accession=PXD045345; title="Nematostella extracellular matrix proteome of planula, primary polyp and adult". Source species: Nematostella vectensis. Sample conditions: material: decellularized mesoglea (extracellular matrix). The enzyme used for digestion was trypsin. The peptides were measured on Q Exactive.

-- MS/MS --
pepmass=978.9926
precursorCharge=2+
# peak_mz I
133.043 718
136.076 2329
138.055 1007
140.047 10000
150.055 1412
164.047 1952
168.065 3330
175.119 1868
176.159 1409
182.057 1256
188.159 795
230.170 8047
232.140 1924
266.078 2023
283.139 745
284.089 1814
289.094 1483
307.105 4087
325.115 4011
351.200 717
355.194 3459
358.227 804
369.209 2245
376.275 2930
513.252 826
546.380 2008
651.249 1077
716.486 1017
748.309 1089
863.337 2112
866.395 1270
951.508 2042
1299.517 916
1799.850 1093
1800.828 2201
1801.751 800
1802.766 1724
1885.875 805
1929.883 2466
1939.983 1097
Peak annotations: 376.275 y1+ +K(+229.16); 546.380 y3+ +GL; 716.486 y5+ +GI; 748.309 b4+; 863.337 b5+ +D; 133.043 C(cam) immonium; 136.076 Y immonium; 230.170 cleaved tag
Best candidate: (+229.16)-ENC(+57.02)DDQSYGIGLK(+229.16)
Chance of being right: 90%
Explained intensity: 24%; Backbone bonds with an ion: 5 of 12; Protein match: Electron transfer flavoprotein-ubiquinone oxidoreductase (NEMVEDRAFT_v1g228390, A7RNA5); Measured neutral mass: 1955.971 Da